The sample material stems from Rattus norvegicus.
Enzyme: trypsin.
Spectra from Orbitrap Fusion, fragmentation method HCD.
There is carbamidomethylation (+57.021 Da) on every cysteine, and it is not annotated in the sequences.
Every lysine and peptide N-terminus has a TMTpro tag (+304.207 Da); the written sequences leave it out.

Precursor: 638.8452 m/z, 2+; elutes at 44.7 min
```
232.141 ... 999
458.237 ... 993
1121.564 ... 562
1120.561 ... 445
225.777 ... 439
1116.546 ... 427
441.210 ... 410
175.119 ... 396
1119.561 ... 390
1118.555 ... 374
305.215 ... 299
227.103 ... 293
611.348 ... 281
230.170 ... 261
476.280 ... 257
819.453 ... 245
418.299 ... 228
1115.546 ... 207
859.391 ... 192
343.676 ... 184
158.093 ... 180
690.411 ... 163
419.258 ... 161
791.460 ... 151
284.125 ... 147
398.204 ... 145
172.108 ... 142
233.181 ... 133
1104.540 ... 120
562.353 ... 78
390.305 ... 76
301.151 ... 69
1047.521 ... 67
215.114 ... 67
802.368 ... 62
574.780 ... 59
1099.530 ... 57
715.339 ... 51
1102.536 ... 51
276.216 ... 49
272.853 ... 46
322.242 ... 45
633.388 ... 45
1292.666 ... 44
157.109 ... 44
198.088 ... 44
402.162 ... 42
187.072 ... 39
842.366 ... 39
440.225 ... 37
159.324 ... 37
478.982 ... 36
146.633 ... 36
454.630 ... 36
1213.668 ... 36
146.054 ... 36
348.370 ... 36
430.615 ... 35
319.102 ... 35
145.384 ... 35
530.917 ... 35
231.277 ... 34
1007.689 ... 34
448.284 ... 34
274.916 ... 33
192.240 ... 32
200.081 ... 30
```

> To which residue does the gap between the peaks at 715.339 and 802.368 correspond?
Observed 87.029, residue mass 87.032, matched to serine (S).

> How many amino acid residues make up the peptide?
10 residues long.

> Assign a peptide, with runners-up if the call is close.
LGSAGEPEGR
How sure: near certain

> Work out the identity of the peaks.
232.14 (y2) | 458.24 (y4) | 441.21 (y4-NH3) | 175.12 (y1) | 305.22 (cleaved tag) | 819.45 (b6) | 418.30 (b1) | 859.39 (y9) | 158.09 (y1-NH3) | 690.41 (b5) | 791.46 (a6) | 284.13 (GEP internal) | 562.35 (b3) | 390.31 (a1) | 215.11 (y2-NH3) | 802.37 (y8) | 715.34 (y7) | 633.39 (b4) | 157.11 (y1-H2O) | 842.37 (y9-NH3) | 440.23 (y4-H2O)

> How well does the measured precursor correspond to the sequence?
The error is +1.2 ppm relative to the theoretical m/z of 638.8445.

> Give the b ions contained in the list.
b1, b3, b4, b5 and b6.

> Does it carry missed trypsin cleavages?
Missed sites: 0.